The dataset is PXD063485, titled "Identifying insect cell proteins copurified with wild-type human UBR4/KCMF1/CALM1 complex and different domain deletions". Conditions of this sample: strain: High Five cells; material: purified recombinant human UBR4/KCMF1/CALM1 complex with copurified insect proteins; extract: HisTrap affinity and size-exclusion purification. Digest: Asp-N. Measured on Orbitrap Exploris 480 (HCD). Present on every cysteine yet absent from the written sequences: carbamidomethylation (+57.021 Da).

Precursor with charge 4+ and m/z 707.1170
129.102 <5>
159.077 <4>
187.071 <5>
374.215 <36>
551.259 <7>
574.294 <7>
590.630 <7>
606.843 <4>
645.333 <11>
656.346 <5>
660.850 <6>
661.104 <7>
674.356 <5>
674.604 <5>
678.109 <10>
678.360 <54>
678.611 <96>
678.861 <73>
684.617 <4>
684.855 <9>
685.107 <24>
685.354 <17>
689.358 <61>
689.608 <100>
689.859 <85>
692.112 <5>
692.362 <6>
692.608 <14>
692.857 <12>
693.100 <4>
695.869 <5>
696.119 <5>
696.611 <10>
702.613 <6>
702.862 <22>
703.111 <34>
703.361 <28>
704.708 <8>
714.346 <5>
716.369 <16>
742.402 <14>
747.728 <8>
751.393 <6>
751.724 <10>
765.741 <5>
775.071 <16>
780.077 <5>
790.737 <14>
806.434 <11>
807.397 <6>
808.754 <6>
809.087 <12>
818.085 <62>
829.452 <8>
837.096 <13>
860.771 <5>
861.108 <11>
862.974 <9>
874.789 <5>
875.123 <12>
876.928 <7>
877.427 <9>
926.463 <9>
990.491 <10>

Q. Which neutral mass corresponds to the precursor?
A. A neutral mass of 2824.439 Da follows from (m/z − 1.00728) × 4.

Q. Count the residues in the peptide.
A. 25 residues in total.

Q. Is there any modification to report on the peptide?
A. No, none to report.

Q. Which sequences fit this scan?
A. DALREECARLQAAERVQLAAAEQRA
Estimated probability: 99%
Lower-ranked matches: -

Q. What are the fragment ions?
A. 374.22 = y3 +QRA | 574.29 = y5 +AE | 645.33 = y6 +A | 716.37 = y7 +A | 829.45 = y8 +L | 606.84 = y11^2 +RVQ | 742.40 = y14^2 +AAE | 806.43 = y15^2 +Q | 862.97 = y16^2 +L | 704.71 = y19^3 +CAR | 747.73 = y20^3 +E | 790.74 = y21^3 +E | 678.36 = y24^4 +ALR | 187.07 = b2 +DA | 714.35 = b6 | 551.26 = b9^2 +CAR | 807.40 = b14^2 | 590.63 = b15^3 +R | 751.39 = b20^3 | 775.07 = b21^3 +A | 818.09 = b22^3 +E | 860.77 = b23^3 +Q | 876.93 = b15-NH3^2 | 926.46 = b16-NH3^2 | 990.49 = b17-NH3^2 | 159.08 = a2 | 702.61 = precursor-H2O^4 | 702.86 = precursor-NH3^4 | 678.61 = y24^4 isotope | 678.86 = y24^4 2nd isotope | 703.11 = precursor-NH3^4 isotope | 703.36 = precursor-NH3^4 2nd isotope | 751.72 = b20^3 isotope | 861.11 = b23^3 isotope | 877.43 = b15-NH3^2 isotope